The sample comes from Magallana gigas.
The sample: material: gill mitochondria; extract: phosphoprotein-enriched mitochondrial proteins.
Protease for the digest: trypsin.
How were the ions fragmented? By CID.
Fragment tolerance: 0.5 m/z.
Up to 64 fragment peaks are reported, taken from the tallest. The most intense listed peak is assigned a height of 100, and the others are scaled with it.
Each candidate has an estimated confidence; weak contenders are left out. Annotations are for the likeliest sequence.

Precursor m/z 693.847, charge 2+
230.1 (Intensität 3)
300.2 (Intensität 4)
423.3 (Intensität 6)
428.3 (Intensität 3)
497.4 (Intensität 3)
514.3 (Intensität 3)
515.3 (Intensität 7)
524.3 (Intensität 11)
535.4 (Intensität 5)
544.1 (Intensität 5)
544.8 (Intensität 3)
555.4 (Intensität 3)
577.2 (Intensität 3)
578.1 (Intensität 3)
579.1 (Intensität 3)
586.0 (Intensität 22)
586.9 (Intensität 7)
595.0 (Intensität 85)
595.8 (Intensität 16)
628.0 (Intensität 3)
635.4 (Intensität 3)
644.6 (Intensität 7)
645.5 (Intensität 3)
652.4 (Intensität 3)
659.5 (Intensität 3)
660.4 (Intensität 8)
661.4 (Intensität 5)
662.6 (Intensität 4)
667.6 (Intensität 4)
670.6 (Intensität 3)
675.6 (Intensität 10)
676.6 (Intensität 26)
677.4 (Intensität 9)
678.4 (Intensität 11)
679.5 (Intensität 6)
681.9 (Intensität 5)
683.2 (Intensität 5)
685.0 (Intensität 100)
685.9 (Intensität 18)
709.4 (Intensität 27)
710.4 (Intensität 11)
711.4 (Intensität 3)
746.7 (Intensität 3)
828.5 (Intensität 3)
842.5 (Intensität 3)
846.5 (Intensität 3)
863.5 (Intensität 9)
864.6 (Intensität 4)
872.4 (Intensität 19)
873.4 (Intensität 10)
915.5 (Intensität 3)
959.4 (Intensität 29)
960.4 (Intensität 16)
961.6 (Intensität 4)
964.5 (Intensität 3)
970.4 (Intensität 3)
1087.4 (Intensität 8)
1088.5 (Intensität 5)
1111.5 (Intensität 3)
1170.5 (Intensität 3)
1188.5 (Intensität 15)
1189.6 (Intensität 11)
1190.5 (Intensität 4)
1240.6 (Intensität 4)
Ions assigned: 423.3 [y_3] | 524.3 [y_4] | 652.4 [y_5] | 709.4 [y_6] | 872.4 [y_7] | 959.4 [y_8] | 1087.4 [y_9] | 1188.5 [y_10] | 595.0 [y_10²⁺] | 300.2 [b_3] | 428.3 [b_4] | 515.3 [b_5] | 678.4 [b_6] | 863.5 [b_8] | 964.5 [b_9] | 1111.5 [b_10] | 1240.6 [b_11] | 1170.5 [y_10-H2O] | 586.0 [y_10-H2O²⁺] | 497.4 [b_5-H2O] | 660.4 [b_6-H2O] | 685.0 [precursor-H2O²⁺] | 679.5 [b_6 isotope] | 710.4 [y_6 isotope] | 864.6 [b_8 isotope] | 873.4 [y_7 isotope] | 960.4 [y_8 isotope] | 1088.5 [y_9 isotope] | 1189.6 [y_10 isotope]
Putative peptide: VVTQSYGQTFEK
ID confidence: 99%
Elemental formula: C62H95N15O21; Intensity explained: 71%; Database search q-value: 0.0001; Measured neutral mass: 1385.679 Da; Order not shown by the fragments: none